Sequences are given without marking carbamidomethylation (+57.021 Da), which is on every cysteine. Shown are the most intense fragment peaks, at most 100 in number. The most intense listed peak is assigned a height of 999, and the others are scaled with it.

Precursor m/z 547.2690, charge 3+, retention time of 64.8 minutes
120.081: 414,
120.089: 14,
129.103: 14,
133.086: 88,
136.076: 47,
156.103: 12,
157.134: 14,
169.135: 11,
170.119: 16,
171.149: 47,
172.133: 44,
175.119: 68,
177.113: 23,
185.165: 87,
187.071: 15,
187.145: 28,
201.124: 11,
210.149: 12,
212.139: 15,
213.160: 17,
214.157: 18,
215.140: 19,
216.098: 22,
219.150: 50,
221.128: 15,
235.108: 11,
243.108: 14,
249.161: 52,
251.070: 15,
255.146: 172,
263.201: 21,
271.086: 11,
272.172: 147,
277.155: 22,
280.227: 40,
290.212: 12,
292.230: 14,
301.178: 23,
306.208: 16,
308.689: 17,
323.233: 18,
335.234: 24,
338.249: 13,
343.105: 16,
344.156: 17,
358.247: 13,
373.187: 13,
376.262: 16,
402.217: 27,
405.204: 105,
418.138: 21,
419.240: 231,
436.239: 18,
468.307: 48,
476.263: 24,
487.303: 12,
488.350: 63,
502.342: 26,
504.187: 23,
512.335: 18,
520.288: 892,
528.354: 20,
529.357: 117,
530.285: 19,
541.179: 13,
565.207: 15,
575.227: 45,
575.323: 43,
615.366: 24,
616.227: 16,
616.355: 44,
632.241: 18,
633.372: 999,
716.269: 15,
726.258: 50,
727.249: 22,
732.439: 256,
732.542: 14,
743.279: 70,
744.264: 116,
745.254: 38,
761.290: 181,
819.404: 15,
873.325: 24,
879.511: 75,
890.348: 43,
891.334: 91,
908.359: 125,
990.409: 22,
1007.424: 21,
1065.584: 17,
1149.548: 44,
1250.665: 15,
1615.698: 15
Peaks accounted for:
175.119: y1
272.172: y2
419.240: y3
520.288: y4
633.372: y5
732.439: y6
879.511: y7
216.098: b2
344.156: b3
504.187: b4
575.227: b5
632.241: b6
761.290: b7
908.359: b8
1007.424: b9
255.146: y2-NH3
402.217: y3-NH3
615.366: y5-H2O
743.279: b7-H2O
744.264: b7-NH3
890.348: b8-H2O
891.334: b8-NH3
185.165: internal-VI-CO
187.071: internal-GE
187.145: internal-IT-CO
213.160: internal-VI
215.140: internal-IT
243.108: internal-NQ
418.138: internal-CAGE
120.081: F immonium
Proposed peptides:
1. TNQCAGEFVITFPR (99%)
Mods: only the fixed ones; Mass error: +1.7 ppm; Matched intensity: 71%

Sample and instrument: Sample source (organism): Homo sapiens. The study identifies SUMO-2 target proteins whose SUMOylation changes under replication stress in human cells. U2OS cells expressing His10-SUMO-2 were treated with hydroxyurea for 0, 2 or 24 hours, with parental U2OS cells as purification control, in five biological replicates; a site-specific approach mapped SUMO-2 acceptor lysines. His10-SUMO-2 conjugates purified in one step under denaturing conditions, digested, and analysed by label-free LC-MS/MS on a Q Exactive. Experimental condition: strain: U2OS; treatment: hydroxyurea; time: 24 h; extract: His10-SUMO-2 conjugate purification (denaturing). The peptides come from proteins digested with trypsin. The spectra were recorded with HCD fragmentation.